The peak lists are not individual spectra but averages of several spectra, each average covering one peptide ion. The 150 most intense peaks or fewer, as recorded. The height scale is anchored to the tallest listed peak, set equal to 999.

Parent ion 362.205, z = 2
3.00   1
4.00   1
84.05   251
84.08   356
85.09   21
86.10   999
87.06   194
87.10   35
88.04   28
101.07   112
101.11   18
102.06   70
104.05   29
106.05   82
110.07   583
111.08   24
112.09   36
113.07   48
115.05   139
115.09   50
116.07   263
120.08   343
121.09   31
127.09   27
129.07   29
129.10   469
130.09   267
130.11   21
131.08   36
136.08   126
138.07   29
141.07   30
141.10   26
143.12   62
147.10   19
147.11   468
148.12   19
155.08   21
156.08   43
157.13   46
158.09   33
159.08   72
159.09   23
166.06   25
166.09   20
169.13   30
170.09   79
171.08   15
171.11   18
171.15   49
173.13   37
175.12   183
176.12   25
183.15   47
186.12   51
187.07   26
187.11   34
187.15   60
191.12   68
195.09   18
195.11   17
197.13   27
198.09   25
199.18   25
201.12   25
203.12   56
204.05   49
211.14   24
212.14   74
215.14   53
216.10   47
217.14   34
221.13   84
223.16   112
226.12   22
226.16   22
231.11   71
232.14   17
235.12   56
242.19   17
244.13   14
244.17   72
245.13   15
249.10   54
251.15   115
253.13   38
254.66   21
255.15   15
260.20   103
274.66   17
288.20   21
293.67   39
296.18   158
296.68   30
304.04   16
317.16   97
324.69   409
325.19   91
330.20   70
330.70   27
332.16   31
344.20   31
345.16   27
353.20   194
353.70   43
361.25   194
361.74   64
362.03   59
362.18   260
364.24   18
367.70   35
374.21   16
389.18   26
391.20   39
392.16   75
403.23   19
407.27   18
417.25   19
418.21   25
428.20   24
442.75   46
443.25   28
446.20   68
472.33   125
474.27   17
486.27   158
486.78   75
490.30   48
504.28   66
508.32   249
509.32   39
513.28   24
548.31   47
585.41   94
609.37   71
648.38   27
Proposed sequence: GGTFTIK (0.95)
Modifications: none; Calculated monoisotopic mass: 722.3963 Da; Share of listed intensity explained: 46%; Bonds covered: 4 of 6; Order taken from the database: F4-T5
Identified fragments: imm. K-NH3 at 84.08 | imm. K-NH3 13C at 85.09 | imm. L/I at 86.10 | a2 at 87.06 | imm. L/I 13C at 87.10 | imm. K at 101.11 | b2 at 115.05 | imm. F at 120.08 | imm. F 13C at 121.09 | y1-H2O at 129.10 | y1-NH3 at 130.09 | y1-H2O 13C at 130.11 | y1 at 147.11 | y1 13C at 148.12 | b3-H2O at 198.09 | b3 at 216.10 | y2-H2O at 242.19 | y4^2+ at 254.66 | y2 at 260.20 | y5-H2O^2+ at 296.18 | y5-H2O^2+ 13C at 296.68 | y6-H2O^2+ at 324.69 | y6-H2O^2+ 13C at 325.19 | b4-H2O at 345.16 | prec-H2O^2+ at 353.20 | prec-H2O^2+ 13C at 353.70 | b5-H2O at 446.20 | y4-H2O at 490.30 | y4 at 508.32 | y4 13C at 509.32 | y5 at 609.37 | y6-H2O at 648.38

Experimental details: The material is from Escherichia coli. Fragmentation by HCD.